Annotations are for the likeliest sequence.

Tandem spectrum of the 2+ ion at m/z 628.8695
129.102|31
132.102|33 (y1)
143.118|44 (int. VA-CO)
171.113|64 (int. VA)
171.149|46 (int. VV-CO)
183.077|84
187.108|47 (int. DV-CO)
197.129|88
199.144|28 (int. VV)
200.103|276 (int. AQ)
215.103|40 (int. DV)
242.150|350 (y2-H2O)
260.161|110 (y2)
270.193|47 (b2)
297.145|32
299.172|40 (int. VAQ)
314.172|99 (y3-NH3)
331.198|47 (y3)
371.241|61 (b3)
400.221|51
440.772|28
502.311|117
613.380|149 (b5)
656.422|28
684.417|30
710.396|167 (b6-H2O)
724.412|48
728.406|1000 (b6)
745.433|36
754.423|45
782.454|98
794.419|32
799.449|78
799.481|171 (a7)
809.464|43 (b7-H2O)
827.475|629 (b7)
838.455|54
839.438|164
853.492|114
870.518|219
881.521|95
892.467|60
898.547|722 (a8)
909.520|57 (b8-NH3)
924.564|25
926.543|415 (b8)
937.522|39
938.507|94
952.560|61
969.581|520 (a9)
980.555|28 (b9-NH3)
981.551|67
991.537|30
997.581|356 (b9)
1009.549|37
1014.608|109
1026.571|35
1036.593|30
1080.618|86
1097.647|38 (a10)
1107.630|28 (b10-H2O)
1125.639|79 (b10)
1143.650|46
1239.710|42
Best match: RITNKDVVAQL 99%
Theoretical neutral mass: 1255.7248 Da; Bonds covered: 8 of 10; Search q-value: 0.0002; Species: Caenorhabditis elegans; Observed mass: 1255.724 Da; Residues whose order the peaks leave open: R1-I2, N4-K5

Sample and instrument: The sample was taken from Caenorhabditis elegans. Recorded for this sample: strain: syp-4::ha(ie29); gfp::cosa-1(meIs8); genotype: HA-tagged SYP-4, GFP-tagged COSA-1; material: meiotic nuclei from germline; time: young adult (48 hours after L1); medium: peptone-enriched nematode growth medium with E. coli OP50; treatment: bait: anti-HA antibody (SYP-4::HA); extract: anti-HA immunoprecipitation, in-gel digestion. The proteins underwent chymotrypsin digestion.